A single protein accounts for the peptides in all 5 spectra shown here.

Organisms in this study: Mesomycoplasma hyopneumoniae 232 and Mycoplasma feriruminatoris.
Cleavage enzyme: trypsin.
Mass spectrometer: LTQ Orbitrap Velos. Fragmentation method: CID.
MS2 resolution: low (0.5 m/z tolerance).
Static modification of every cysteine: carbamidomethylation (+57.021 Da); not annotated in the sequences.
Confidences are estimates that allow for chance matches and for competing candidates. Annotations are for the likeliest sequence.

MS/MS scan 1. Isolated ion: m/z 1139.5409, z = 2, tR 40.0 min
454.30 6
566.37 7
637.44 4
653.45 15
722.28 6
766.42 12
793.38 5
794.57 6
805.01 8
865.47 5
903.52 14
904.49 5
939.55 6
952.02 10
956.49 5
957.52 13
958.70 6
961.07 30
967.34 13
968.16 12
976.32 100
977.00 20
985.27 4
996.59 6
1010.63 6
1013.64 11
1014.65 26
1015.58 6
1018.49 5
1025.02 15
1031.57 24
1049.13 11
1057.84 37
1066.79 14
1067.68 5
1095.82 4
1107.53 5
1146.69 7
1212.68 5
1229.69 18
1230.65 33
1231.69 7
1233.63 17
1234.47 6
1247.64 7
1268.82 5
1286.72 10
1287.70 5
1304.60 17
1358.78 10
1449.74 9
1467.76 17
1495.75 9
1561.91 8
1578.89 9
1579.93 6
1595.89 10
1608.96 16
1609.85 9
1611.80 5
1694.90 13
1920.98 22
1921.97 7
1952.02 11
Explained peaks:
y5	653.45
y6 +I	766.42
y7 +H	903.52
y8 +Q	1031.57
y9 +D	1146.69
y10 +S	1233.63
y11 +A	1304.60
y12 +Y	1467.76
y13 +Q	1595.89
y14 +V	1694.90
y16 +PE	1920.98
y16^2	961.07
y17^2 +K	1025.02
b11	1247.64
y8-H2O	1013.64
y11-H2O	1286.72
y12-H2O	1449.74
y16-H2O^2	952.02
b5-H2O	566.37
b7-H2O	793.38
b7-NH3	794.57
b8-H2O	956.49
b8-NH3	957.52
b11-H2O	1229.69
b11-NH3	1230.65
b12-NH3	1358.78
b13-NH3	1495.75
b17-NH3	1952.02
b17-H2O^2	976.32
b18-H2O^2	1057.84
b18^2 or y18-H2O^2	1066.79
y7 isotope	904.49
b8-NH3 isotope	958.70
b11-NH3 isotope	1231.69
y10 isotope	1234.47
y16 isotope	1921.97
Peptide candidates:
1. QTKPEVQYASDQHINNDYK (prob. 99%)

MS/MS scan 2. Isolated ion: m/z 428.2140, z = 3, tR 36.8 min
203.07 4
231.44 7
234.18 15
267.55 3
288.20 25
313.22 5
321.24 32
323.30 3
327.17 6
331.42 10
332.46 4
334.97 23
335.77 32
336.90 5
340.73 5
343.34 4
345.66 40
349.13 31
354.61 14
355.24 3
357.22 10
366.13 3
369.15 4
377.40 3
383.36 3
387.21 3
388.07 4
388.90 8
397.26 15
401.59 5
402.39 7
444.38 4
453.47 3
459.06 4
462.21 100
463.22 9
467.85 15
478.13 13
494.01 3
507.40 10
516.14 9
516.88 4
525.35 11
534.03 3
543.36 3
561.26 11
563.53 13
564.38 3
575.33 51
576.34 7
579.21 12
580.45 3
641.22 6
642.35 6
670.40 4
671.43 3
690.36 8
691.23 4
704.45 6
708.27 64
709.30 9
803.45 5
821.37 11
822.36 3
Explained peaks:
y2 +SK	234.18
y4 +LD	462.21
y5 +I	575.33
y5^2	288.20
y6 +E	704.45
b4	478.13
b5 +T	579.21
b6 +E	708.27
b6^2	354.61
b7 +I	821.37
b9^2 +LD	525.35
y9-H2O^2	507.40
b5-H2O	561.26
b6-H2O^2	345.66
a3	321.24
y3 or b3	349.13
y8^2 or b8^2	467.85
y9^2 or b9-H2O^2	516.14
y4 isotope	463.22
y5 isotope	576.34
b6 isotope	709.30
b7 isotope	822.36
Peptide candidates:
1. NHPETEILDSK (prob. 99%)

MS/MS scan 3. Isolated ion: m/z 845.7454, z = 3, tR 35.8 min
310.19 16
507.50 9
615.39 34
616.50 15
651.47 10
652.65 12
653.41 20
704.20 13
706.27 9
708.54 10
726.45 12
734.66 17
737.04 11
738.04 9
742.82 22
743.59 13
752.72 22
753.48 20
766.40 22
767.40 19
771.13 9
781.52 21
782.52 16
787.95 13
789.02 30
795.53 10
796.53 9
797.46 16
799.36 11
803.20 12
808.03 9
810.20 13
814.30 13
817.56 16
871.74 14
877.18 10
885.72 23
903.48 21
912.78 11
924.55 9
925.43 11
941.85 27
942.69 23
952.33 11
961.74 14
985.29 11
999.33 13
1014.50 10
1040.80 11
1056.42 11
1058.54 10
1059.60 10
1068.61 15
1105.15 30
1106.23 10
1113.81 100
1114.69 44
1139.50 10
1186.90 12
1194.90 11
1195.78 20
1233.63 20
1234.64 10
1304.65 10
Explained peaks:
y2 +YK	310.19
y5 +NND	653.41
y6 +I	766.40
y7 +H	903.48
y10 +SDQ	1233.63
y11 +A	1304.65
y12^2 +Y	734.66
y15^2 +EVQ	912.78
y19^2	1139.50
b5	615.39
b9	1068.61
b15^2	885.72
b17^2 +IN	999.33
b19^2 +ND	1113.81
y8-NH3	1014.50
b14-H2O^2	808.03
y10 isotope	1234.64
Peptide candidates:
1. TRQTKPEVQYASDQHINNDYK (prob. 99%)

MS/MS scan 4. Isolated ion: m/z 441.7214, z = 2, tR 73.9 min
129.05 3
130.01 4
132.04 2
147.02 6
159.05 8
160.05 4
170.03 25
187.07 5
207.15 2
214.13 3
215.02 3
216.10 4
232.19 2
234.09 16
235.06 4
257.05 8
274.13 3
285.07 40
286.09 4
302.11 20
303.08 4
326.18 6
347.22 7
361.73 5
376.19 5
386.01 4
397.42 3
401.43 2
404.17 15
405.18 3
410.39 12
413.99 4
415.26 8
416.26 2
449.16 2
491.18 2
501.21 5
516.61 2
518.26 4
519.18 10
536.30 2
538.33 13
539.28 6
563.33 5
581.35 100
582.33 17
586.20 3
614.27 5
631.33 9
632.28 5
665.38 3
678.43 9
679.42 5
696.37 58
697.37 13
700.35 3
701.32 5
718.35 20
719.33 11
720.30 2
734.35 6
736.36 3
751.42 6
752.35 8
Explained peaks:
y1 +K	147.02
y2 +S	234.09
y3 +L	347.22
y5 +FS	581.35
y6 +D	696.37
b2 +WD	302.11
b3 +F	449.16
b4 +S	536.30
b6 +LS	736.36
y2-H2O	216.10
y5-H2O	563.33
y6-H2O	678.43
b4-H2O	518.26
b5-H2O	631.33
b6-H2O	718.35
a2	274.13
y5 isotope	582.33
y6 isotope	697.37
b6-H2O isotope	719.33
Peptide candidates:
1. WDFSLSK (prob. 99%)

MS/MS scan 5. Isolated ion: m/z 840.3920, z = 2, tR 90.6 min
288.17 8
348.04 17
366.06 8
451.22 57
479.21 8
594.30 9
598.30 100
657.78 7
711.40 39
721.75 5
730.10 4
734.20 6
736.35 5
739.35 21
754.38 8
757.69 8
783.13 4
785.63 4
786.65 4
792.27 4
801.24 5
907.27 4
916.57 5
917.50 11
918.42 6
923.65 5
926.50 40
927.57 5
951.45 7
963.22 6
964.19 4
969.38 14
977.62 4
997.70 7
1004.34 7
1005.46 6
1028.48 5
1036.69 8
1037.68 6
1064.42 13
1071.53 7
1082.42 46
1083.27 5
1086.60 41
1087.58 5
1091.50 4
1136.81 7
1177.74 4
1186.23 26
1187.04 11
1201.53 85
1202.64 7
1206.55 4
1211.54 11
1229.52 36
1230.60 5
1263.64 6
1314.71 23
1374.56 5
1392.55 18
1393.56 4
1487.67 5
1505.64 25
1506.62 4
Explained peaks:
y2 +IR	288.17
y3 +Y	451.22
y4 +F	598.30
y5 +I	711.40
y7 +SQ	926.50
y8 +C	1086.60
y9 +D	1201.53
y10 +L	1314.71
y10^2	657.78
y11^2 +Y	739.35
b3 +DSY	366.06
b4 +L	479.21
b5 +D	594.30
b6 +C	754.38
b8 +SQ	969.38
b9 +I	1082.42
b10 +F	1229.52
b11 +Y	1392.55
b12 +I	1505.64
b3-H2O	348.04
b6-H2O	736.35
b8-H2O	951.45
b9-H2O	1064.42
b10-H2O	1211.54
b11-H2O	1374.56
b12-H2O	1487.67
y7 isotope	927.57
b9 isotope	1083.27
y8 isotope	1087.58
y9 isotope	1202.64
b10 isotope	1230.60
b11 isotope	1393.56
b12 isotope	1506.62
Peptide candidates:
1. DSYLDCSQIFYIR (prob. 99%)

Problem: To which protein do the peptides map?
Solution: Uncharacterized protein (mhp537, Q600B9, Mesomycoplasma hyopneumoniae).

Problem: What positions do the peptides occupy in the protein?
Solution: DSYLDCSQIFYIR (81-93), NHPETEILDSK (103-113), TRQTKPEVQYASDQHINNDYK (149-169), QTKPEVQYASDQHINNDYK (151-169), WDFSLSK (270-276).

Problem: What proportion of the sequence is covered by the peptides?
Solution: The peptides cover 52 of the 382 residues, i.e. 14%.